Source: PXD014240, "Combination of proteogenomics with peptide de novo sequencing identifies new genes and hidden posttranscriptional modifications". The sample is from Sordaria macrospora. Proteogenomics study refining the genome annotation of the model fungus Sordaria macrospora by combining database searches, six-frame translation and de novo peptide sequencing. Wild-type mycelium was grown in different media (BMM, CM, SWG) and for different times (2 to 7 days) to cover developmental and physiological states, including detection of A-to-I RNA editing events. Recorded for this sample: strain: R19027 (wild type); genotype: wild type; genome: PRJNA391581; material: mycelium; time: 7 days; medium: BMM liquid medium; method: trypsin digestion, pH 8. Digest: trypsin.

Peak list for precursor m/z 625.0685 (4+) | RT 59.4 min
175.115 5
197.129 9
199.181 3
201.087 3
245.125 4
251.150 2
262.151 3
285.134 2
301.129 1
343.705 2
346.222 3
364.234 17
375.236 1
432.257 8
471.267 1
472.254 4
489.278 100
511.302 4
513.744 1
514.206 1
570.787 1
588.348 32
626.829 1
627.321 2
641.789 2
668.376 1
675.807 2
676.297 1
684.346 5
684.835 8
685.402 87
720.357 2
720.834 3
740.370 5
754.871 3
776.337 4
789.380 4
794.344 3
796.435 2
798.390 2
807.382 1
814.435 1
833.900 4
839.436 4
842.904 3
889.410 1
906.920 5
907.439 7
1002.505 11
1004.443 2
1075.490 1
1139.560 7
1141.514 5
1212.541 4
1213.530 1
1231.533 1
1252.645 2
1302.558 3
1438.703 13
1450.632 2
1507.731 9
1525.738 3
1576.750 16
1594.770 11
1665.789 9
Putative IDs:
#1 LLHFNDVYHLDASSAEPVGGISR (confidence 99%)
PTMs: none
Formula: C111H169N31O35
Calculated mass: 2496.2397 Da
Share of listed intensity explained: 81%
Bond coverage: 17 of 22
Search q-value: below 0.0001
Source protein: 5'-nucleotidase (SMACR_07294, A0A8S8ZNS7)
Taxon: Sordaria macrospora
Precursor neutral mass: 2496.245 Da
Residues the ladder does not order: L1-H3, N5-D6, S14-A15, S22-R23
Annotation: y2 262.151; y3 375.236; y4 432.257; y5 489.278; y6 588.348; y7 685.402; y8 814.435; b3 364.234; b4 511.302; b6 740.370; b7 839.436; b8 1002.505; b9 1139.560; b10 1252.645; b10++ 626.829; b11++ 684.346; b12 1438.703; b13 1525.738; b16++ 906.920; y2-NH3 245.125; y5-H2O 471.267; y5-NH3 472.254; y7-NH3 668.376; y8-H2O 796.435; b3-H2O 346.222; b13-H2O 1507.731; b13-NH3++ 754.871; b14-H2O 1594.770; b14-NH3++ 798.390; b15-H2O 1665.789; b15-NH3++ 833.900; a2 199.181; PV internal 197.129; AE internal 201.087; LH internal 251.150; HF internal 285.134; YH internal 301.129; HFND internal 514.206